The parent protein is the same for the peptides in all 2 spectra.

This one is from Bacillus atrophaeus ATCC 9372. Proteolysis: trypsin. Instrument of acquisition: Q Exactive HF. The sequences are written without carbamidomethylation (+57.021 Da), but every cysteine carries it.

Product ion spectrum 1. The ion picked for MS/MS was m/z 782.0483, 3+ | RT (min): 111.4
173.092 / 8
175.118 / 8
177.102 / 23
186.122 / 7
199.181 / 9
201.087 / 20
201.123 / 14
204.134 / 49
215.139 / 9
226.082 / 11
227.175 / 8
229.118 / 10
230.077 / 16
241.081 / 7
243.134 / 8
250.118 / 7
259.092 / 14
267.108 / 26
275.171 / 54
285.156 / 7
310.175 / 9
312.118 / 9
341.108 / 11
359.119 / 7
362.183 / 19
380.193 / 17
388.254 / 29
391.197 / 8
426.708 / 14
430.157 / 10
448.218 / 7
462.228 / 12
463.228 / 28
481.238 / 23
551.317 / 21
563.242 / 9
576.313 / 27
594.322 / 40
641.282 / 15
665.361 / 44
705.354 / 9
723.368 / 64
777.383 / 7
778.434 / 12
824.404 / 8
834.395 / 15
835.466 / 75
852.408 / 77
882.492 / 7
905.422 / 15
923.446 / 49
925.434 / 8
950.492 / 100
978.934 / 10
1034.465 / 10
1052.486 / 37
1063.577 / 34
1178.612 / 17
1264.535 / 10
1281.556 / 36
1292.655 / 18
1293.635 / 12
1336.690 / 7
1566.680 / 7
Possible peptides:
#1 HELTIEEAENDLDGLNYLAGK, firm, 99%
Annotated peaks: 204.134: y2, 275.171: y3, 388.254: y4, 551.317: y5, 665.361: y6, 835.466: y8, 950.492: y9, 1063.577: y10, 1178.612: y11, 1292.655: y12, 267.108: b2, 380.193: b3, 481.238: b4, 594.322: b5, 723.368: b6, 362.183: b6 2+, 852.408: b7, 426.708: b7 2+, 923.446: b8, 462.228: b8 2+, 1052.486: b9, 1281.556: b11, 641.282: b11 2+, 1566.680: b14, 978.934: b17 2+, 186.122: y2-H2O, 463.228: b4-H2O, 576.313: b5-H2O, 705.354: b6-H2O, 834.395: b7-H2O, 1264.535: b11-NH3, 173.092: internal EA-CO, 201.087: internal EA, 201.123: internal DL-CO, 215.139: internal LT, 229.118: internal DL, 230.077: internal ND, 241.081: internal EE-H2O, 243.134: internal EL, 259.092: internal EE, 285.156: internal GLN, 341.108: internal END-H2O, 359.119: internal END, 391.197: internal LNY, 430.157: internal AEND, 448.218: internal GLNY

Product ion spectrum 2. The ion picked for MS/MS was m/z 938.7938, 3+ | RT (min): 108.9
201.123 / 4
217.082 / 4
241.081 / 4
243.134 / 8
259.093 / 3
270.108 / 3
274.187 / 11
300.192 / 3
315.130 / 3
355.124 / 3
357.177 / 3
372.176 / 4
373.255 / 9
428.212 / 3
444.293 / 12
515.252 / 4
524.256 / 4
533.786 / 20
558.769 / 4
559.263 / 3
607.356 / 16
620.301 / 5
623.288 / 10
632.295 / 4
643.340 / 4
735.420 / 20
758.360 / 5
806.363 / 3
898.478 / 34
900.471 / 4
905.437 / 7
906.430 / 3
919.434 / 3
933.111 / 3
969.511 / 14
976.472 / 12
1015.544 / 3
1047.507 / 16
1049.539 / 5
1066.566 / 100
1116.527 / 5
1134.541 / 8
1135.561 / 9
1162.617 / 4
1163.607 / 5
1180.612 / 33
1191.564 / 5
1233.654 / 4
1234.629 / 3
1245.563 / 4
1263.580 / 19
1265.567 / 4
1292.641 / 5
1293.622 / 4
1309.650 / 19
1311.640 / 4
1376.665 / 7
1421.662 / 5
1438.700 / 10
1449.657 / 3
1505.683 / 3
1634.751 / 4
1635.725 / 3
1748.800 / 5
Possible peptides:
#1 GALDASKDFAASELEENPAYQYAVVR, firm, 99%
Annotated peaks: 274.187: y2, 373.255: y3, 444.293: y4, 607.356: y5, 735.420: y6, 898.478: y7, 969.511: y8, 1066.566: y9, 533.786: y9 2+, 1180.612: y10, 1309.650: y11, 1438.700: y12, 357.177: b4, 428.212: b5, 515.252: b6, 643.340: b7, 758.360: b8, 905.437: b9, 976.472: b10, 1047.507: b11, 524.256: b11 2+, 1134.541: b12, 1263.580: b13, 632.295: b13 2+, 1376.665: b14, 1634.751: b16, 1748.800: b17, 1049.539: y9-NH3, 1421.662: y12-NH3, 1116.527: b12-H2O, 558.769: b12-H2O 2+, 559.263: b12-NH3 2+, 1245.563: b13-H2O, 623.288: b13-H2O 2+, 933.111: p-NH3 3+, 217.082: internal SE, 241.081: internal EE-H2O, 243.134: internal EL, 259.093: internal EE, 372.176: internal ELE

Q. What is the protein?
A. Glucose-6-phosphate isomerase (pgi, A0ABM5M0D8).

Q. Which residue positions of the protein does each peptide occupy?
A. GALDASKDFAASELEENPAYQYAVVR (232-257), HELTIEEAENDLDGLNYLAGK (336-356).

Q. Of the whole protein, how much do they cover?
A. 10%, that is 47 of 450 residues.